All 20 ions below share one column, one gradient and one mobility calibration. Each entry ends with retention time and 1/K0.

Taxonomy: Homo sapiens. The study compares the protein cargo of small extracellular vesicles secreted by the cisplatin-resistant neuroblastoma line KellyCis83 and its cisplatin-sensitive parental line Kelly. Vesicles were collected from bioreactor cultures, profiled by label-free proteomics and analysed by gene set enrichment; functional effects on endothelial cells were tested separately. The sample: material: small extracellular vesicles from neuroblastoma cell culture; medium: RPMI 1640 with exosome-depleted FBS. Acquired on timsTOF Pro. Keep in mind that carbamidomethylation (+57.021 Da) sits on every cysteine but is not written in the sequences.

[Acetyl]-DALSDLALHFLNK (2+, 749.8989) RT 50.3 min; 1/K0 = 1.049
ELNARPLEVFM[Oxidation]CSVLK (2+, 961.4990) RT 41.2 min; 1/K0 = 1.186
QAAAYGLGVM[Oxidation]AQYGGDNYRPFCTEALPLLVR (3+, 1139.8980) RT 48.6 min; 1/K0 = 1.107
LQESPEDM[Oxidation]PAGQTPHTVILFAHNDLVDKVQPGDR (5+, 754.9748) RT 34.7 min; 1/K0 = 0.979
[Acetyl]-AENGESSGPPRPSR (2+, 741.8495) RT 11.3 min; 1/K0 = 0.996
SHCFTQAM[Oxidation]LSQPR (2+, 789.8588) RT 15.5 min; 1/K0 = 1.002
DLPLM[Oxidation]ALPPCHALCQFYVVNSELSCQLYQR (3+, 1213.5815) RT 54.8 min; 1/K0 = 1.087
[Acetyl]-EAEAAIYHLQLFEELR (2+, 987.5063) RT 51.7 min; 1/K0 = 1.181
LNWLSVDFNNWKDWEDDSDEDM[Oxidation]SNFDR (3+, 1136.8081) RT 53.0 min; 1/K0 = 1.029
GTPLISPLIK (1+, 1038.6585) RT 35.9 min; 1/K0 = 1.187
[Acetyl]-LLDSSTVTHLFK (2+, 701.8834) RT 46.3 min; 1/K0 = 1.052
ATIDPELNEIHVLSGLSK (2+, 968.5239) RT 42.2 min; 1/K0 = 1.190
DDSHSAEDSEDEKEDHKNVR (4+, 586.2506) RT 8.1 min; 1/K0 = 0.846
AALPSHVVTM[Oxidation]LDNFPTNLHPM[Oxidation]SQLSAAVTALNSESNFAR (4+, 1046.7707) RT 47.9 min; 1/K0 = 1.184
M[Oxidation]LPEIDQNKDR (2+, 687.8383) RT 14.7 min; 1/K0 = 0.987
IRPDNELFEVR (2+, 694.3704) RT 27.2 min; 1/K0 = 0.974
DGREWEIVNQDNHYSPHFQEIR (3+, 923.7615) RT 30.6 min; 1/K0 = 0.966
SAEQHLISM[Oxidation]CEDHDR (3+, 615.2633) RT 11.9 min; 1/K0 = 0.820
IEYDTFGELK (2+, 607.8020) RT 32.2 min; 1/K0 = 0.901
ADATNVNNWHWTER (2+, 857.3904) RT 25.1 min; 1/K0 = 1.061